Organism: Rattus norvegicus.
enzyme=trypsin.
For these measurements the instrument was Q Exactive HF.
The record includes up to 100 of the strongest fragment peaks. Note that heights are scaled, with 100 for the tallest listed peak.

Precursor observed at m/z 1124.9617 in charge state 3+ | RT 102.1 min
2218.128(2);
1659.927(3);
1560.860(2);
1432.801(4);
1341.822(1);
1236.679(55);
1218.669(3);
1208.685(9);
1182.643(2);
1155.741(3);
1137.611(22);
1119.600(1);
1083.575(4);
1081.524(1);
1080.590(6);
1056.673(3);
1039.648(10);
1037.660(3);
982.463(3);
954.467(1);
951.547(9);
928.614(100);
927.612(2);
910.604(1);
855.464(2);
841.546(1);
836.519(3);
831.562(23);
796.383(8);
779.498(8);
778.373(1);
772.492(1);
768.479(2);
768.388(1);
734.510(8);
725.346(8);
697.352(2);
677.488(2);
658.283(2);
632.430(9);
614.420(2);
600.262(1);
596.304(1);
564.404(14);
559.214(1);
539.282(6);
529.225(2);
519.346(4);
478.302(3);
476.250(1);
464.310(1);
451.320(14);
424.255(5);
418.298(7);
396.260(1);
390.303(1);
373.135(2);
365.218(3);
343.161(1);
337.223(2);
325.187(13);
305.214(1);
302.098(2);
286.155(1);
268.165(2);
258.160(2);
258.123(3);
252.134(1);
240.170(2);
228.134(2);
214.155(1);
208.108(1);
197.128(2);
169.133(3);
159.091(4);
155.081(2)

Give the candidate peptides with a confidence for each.
[+304.2071]-ITIFGDEGVPVQVDGEAWVQPPGIIK[+304.2071] [very high, 99%]

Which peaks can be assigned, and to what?
ion	m/z
y6	928.61
b9	1236.68
y5	831.56
b8	1137.61
y1	451.32
y2	564.40
int(PVQ)	325.19
y7-NH3	1039.65
b6	951.55
a9	1208.69
b3	632.43
b4	779.50
y4	734.51
b1	418.30
b7	1080.59
int(PVQVD)	539.28
int(VPVQ)	424.26
b11	1432.80
b2	519.35
imm(W)	159.09
y7	1056.67
b5	836.52
b13	1659.93
int(VP-CO)	169.13
int(PPGI)	365.22
y8	1155.74
int(AW)	258.12
b9-H2O	1218.67
int(PPGII)	478.30
int(VP)	197.13
y3	677.49
int(PG)	155.08
int(WV-CO)	258.16
int(PGI)	268.17
int(VQ)	228.13
int(DGEA)	373.14
b18	2218.13
b3-H2O	614.42
int(GDE)	302.10
b12	1560.86
int(QVD)	343.16
int(PVQVDG)	596.30
int(WV)	286.16
cleaved tag	305.21
a1	390.30
y9	1341.82
b8-H2O	1119.60
int(PPG)	252.13

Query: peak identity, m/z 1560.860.
m/z 1560.860 is identified as b12, representing the first 12 residues (ITIFGDEGVPVQ), charge 1+.

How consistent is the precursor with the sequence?
The mass error is +0.2 ppm, as the calculated m/z is 1124.9615.